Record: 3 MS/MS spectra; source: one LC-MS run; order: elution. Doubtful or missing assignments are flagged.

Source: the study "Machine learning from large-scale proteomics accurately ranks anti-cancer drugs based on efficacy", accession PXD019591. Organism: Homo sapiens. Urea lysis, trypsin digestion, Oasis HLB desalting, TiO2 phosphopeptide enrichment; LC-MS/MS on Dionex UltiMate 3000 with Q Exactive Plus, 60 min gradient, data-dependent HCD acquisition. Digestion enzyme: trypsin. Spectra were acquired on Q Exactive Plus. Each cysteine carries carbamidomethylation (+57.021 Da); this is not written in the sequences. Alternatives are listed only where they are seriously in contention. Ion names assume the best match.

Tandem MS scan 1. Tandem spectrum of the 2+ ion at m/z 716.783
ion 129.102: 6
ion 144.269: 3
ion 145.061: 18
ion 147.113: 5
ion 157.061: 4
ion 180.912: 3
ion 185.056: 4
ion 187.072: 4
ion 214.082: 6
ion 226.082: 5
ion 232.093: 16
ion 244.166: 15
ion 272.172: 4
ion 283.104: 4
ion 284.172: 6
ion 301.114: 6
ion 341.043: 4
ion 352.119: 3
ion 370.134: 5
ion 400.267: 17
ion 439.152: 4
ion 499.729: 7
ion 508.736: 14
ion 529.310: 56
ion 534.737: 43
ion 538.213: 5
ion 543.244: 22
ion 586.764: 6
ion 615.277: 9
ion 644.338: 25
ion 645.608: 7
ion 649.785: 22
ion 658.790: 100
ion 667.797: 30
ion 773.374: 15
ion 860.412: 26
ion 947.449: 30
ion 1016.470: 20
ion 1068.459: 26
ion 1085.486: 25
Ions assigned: 147.113 -> y1; 244.166 -> y2; 400.267 -> y3; 529.310 -> y4; 644.338 -> y5; 773.374 -> y6; 860.412 -> y7; 947.449 -> y8; 145.061 -> b2; 232.093 -> b3; 129.102 -> y1-H2O; 1016.470 -> y9-H3PO4; 508.736 -> y9-H3PO4²⁺; 214.082 -> b3-H2O; 301.114 -> b4-H2O; 667.797 -> p-H3PO4²⁺
Ranked matches:
1) SGSSS[+79.9663]SSEDERPK	high
Order not fixed by the main ion series: S1-G2, S4-S5

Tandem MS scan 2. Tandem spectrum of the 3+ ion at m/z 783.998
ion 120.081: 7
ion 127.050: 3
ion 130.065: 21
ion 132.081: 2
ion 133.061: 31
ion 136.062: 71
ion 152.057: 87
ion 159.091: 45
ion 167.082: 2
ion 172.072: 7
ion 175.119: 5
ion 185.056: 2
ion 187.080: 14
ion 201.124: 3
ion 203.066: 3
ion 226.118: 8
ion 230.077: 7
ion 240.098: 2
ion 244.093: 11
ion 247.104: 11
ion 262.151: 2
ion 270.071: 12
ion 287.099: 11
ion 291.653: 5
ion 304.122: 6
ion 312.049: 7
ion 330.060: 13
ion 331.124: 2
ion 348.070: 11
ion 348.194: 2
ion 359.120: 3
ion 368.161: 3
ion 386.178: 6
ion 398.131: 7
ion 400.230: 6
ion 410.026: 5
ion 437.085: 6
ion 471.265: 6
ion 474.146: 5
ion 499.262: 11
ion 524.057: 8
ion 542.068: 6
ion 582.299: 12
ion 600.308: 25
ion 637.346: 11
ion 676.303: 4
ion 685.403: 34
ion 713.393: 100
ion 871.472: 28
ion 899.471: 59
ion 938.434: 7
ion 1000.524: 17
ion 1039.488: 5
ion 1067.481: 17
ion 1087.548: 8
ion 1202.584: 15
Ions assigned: 133.061 -> y1; 247.104 -> y2; 304.122 -> y3; 386.178 -> b3; 499.262 -> b4; 600.308 -> b5; 713.393 -> b6; 899.471 -> b7; 1000.524 -> b8; 1087.548 -> b9; 1202.584 -> b10; 230.077 -> y2-NH3; 287.099 -> y3-NH3; 368.161 -> b3-H2O; 582.299 -> b5-H2O; 291.653 -> b5-H2O²⁺; 348.194 -> b6-H2O²⁺; 471.265 -> a4; 685.403 -> a6; 871.472 -> a7; 172.072 -> internal-GN; 185.056 -> internal-SD-H2O; 203.066 -> internal-SD; 244.093 -> internal-DQ; 331.124 -> internal-SDQ; 359.120 -> internal-QDD; 474.146 -> internal-QDDD; 159.091 -> immonium W
Ranked matches:
1) RDNLTLWTSDQQDDDGGEGNN	very high
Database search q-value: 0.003
Order not fixed by the main ion series: R1-N3, Q11-E18

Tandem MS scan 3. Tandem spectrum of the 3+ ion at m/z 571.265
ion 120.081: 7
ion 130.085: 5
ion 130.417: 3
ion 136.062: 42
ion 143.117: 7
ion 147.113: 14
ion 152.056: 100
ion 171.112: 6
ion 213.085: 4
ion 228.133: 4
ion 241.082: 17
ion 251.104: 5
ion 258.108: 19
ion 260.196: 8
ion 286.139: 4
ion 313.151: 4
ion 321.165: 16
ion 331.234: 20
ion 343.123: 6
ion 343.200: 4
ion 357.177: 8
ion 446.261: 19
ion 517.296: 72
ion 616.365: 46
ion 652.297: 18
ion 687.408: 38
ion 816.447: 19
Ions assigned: 147.113 -> y1; 260.196 -> y2; 331.234 -> y3; 446.261 -> y4; 517.296 -> y5; 616.365 -> y6; 687.408 -> y7; 816.447 -> y8; 228.133 -> b2; 130.085 -> y1-NH3; 143.117 -> internal-AV-CO; 171.112 -> internal-AV; 258.108 -> internal-ADA; 286.139 -> internal-VAD; 357.177 -> internal-AVAD
Ranked matches:
1) LNTGS[+79.9663]DVEEAVADALK	low
2) LNT[+79.9663]GSDVEEAVADALK	low
The peaks do not settle the modification site.